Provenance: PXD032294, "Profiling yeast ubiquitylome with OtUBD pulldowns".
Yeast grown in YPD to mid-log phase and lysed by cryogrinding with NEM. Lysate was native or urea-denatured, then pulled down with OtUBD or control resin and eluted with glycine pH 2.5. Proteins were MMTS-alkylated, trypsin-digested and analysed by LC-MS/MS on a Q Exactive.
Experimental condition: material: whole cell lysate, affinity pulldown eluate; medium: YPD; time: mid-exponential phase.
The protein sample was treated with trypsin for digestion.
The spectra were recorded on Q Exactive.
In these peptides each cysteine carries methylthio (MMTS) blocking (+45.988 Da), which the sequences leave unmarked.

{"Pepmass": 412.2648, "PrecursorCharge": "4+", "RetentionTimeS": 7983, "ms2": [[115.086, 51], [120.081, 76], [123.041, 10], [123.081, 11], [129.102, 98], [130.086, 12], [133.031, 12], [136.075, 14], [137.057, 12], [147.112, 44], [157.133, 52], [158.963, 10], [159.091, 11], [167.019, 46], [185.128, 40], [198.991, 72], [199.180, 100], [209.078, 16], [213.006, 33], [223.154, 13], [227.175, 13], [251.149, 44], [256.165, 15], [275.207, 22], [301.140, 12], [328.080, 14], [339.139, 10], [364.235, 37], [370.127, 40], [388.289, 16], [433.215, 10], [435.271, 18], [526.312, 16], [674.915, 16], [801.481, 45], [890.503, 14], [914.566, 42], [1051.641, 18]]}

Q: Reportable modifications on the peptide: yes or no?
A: No modification to report.

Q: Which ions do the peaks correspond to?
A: 147.112 y1, 275.207 y2, 388.289 y3, 801.481 y7, 914.566 y8, 526.312 y9++, 674.915 y12++, 227.175 b2, 129.102 y1-H2O, 130.086 y1-NH3, 199.180 a2, 256.165 int LAA, 364.235 int LLH, 435.271 int ALLH

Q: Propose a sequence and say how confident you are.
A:
- ILAALLHIGNIEIKK, 0.99